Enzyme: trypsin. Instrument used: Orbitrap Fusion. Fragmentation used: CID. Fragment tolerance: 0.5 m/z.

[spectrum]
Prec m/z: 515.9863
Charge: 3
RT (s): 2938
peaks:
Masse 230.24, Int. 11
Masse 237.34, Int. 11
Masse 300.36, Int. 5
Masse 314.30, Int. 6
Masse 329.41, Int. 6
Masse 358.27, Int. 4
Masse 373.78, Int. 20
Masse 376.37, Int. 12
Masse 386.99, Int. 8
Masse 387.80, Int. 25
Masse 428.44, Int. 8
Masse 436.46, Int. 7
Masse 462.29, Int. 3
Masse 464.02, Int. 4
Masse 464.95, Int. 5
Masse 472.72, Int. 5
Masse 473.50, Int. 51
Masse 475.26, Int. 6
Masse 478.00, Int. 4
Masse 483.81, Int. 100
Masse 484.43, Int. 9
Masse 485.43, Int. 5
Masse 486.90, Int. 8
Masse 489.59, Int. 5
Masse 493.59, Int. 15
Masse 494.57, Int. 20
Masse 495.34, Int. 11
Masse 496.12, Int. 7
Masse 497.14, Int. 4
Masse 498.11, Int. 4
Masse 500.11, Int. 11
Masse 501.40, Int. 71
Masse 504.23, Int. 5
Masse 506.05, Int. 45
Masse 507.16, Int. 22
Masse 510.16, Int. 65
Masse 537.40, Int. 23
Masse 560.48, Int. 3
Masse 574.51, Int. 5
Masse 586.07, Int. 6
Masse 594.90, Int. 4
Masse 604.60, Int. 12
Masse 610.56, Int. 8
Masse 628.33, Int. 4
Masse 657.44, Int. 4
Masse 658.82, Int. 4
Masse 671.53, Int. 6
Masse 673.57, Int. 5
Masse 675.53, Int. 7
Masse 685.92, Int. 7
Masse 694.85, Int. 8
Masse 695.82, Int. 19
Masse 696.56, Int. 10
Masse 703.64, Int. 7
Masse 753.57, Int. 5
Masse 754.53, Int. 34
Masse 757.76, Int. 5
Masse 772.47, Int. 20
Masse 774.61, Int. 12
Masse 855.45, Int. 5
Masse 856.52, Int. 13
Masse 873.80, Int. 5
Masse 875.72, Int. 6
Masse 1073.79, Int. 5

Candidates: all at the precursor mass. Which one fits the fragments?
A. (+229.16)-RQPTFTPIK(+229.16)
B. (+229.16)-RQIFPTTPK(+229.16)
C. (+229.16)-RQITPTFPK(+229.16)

(B)
How many b and y ions does each candidate match? 3 for A, 15 for B and 8 for C.

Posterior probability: 0.99
Annotated peaks:
y1: 376.37
y2: 473.50
y2^2: 237.34
y3: 574.51
y4: 675.53
y5: 772.47
y5^2: 386.99
b4: 774.61
b4^2: 387.80
b5^2: 436.46
b6^2: 486.90
b7: 1073.79
b7^2: 537.40
b8^2: 586.07
b3-NH3: 610.56
p-H2O^3: 510.16